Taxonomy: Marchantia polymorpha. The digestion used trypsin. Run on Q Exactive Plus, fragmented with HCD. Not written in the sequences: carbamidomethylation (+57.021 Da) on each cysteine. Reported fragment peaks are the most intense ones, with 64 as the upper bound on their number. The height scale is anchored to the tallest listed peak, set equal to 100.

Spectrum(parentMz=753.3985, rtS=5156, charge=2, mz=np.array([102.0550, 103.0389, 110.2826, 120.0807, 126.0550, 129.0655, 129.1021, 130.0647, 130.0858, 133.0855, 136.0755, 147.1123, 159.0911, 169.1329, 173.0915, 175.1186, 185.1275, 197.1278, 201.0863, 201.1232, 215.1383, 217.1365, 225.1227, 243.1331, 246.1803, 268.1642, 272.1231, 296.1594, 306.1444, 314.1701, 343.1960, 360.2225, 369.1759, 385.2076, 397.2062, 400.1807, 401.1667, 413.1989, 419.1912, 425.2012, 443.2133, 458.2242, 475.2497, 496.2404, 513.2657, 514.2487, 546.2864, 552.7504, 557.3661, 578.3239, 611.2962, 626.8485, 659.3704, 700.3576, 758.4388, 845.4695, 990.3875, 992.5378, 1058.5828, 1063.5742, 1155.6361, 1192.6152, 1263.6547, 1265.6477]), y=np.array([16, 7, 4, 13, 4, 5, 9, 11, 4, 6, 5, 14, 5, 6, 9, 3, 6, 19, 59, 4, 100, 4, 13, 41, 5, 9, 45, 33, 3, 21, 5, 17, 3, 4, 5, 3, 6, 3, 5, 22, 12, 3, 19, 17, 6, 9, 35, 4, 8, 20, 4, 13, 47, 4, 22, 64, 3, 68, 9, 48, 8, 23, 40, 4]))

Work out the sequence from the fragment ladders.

The 2+ precursor at m/z 753.3985 corresponds to a neutral mass of 1504.782 Da.

Start at 19.018 (water plus a proton) and follow the y series from the C-terminus:
y1 147.1123: +128.0945 = K
y2 246.1803: +99.0680 = V
y3 360.2225: +114.0422 = N
y4 475.2497: +115.0272 = D
y5 546.2864: +71.0367 = A
y6 659.3704: +113.0840 = L/I
y7 758.4388: +99.0684 = V
y8 845.4695: +87.0307 = S
y9 992.5378: +147.0683 = F
y10 1063.5742: +71.0364 = A
y11 1192.6152: +129.0410 = E
y12 1263.6547: +71.0395 = A
Delta mass, final y ion to intact peptide (MH+): 242.14 = possibly E + L/I, or K + N

The b ions, taken from the N-terminus, build up from a proton (1.007):
b2 243.1331: +242.1258 = possibly E + L/I, or K + N
b3 314.1701: +71.0370 = A
b4 443.2133: +129.0432 = E
b5 514.2487: +71.0354 = A

From these steps alone: {242.1258}AEAFSVLADNVK. Mass does not tell L from I, so L stands for either.

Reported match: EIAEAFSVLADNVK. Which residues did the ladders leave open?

The gap of 242.1258 is EI, calculated 242.127.
Peptide mass: 1504.777 Da (calculated).

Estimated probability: 99%
Peak labels: a2+ at 215.1383, y9+ at 992.5378, y8+ at 845.4695, AE internal at 201.0863, y10+ at 1063.5742, y6+ at 659.3704, AEA internal at 272.1231, b2+ at 243.1331, y12+ at 1263.6547, y5+ at 546.2864, b3-H2O+ at 296.1594, y11+ at 1192.6152, y7+ at 758.4388, b4-H2O+ at 425.2012, b3+ at 314.1701, y4+ at 475.2497, b5-H2O+ at 496.2404, y3+ at 360.2225, a1+ at 102.0550, y1+ at 147.1123, b2-H2O+ at 225.1227, Imm-F at 120.0807, b4+ at 443.2133, b5+ at 514.2487, AE-CO internal at 173.0915, y1-H2O+ at 129.1021, IA internal at 185.1275, y2+ at 246.1803, AEAF internal at 419.1912, y3-NH3+ at 343.1960, y1-NH3+ at 130.0858, IAEA internal at 385.2076, y4-NH3+ at 458.2242, AFS internal at 306.1444, ADNV internal at 400.1807